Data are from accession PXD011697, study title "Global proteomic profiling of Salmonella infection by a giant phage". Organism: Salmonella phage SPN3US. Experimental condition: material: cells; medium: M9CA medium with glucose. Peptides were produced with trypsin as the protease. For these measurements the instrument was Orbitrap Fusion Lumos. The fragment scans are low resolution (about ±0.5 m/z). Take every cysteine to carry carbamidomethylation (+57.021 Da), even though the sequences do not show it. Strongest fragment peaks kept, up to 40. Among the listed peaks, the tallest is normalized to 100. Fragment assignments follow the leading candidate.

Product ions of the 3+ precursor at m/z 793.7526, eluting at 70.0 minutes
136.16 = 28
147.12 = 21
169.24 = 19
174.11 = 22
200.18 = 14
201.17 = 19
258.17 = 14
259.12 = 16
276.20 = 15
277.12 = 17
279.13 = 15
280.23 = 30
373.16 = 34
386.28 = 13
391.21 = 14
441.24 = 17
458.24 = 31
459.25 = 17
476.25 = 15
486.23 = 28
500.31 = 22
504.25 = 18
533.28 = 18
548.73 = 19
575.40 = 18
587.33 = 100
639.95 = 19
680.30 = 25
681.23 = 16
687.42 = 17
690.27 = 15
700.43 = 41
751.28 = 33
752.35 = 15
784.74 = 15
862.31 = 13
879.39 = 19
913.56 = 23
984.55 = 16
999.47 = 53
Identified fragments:
y1: 147.12
y6: 587.33
y7: 700.43
y9: 913.56
y10: 984.55
b5++: 277.12
b9: 999.47
b9++: 500.31
b10++: 548.73
b12-H2O++: 639.95
Plausible peptides: {"SQTVHFQGNPVTVANVIPQAGSK": "fairly confident"}
PTMs: none
Calculated mass: 2378.2343 Da
Explained intensity: 36%
Cleavages seen: 8 of 22
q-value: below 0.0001